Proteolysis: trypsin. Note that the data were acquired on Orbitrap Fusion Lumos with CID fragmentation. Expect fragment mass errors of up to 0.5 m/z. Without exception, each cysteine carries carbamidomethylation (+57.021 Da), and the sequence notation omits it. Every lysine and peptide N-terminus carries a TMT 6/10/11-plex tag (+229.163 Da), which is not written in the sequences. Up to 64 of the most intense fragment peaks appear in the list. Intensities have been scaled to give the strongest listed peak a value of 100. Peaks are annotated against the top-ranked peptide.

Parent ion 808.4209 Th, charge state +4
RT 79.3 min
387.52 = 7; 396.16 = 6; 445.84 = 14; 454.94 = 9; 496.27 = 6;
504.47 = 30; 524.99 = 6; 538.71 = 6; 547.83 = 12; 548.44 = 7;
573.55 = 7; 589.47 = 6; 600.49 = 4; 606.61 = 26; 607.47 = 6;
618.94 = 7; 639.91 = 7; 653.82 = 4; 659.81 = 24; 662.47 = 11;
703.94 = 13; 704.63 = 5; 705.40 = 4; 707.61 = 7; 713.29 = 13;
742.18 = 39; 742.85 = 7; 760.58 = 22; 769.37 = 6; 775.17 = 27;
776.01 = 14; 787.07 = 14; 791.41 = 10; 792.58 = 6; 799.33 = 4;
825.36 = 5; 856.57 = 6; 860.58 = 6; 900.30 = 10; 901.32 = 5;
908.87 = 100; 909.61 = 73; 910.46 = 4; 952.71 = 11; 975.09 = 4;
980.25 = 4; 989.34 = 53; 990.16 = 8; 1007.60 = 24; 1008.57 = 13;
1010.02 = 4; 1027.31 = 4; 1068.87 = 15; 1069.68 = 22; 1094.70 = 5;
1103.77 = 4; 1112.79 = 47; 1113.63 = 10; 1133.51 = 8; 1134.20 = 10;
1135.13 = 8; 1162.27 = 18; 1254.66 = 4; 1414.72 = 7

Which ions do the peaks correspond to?
y5++: 496.27
y6++ +G: 524.99
y8++ +TE: 639.91
y9++ +Q: 703.94
y10++ +L: 760.58
y12++ +AE: 860.58
y13++ +P: 908.87
y13+++: 606.61
y14++ +C: 989.34
y14+++: 659.81
y15++ +C: 1068.87
y15+++: 713.29
y16++ +S: 1112.79
y16+++: 742.18
y17++ +V: 1162.27
y17+++: 775.17
b6++: 454.94
b7 +V: 1007.60
b7++: 504.47
b8 +S: 1094.70
b8++: 547.83
b9 +C: 1254.66
b10 +C: 1414.72
b13++ +PAE: 856.57
y13-H2O++: 900.30
b5-H2O: 791.41
b5-H2O 13C: 792.58
b7 13C: 1008.57

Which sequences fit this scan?
1. EFTTTVVSCCPAELQTEGSNGKK	99%

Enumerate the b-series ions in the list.
b6, b7, b8, b9, b10 and b13.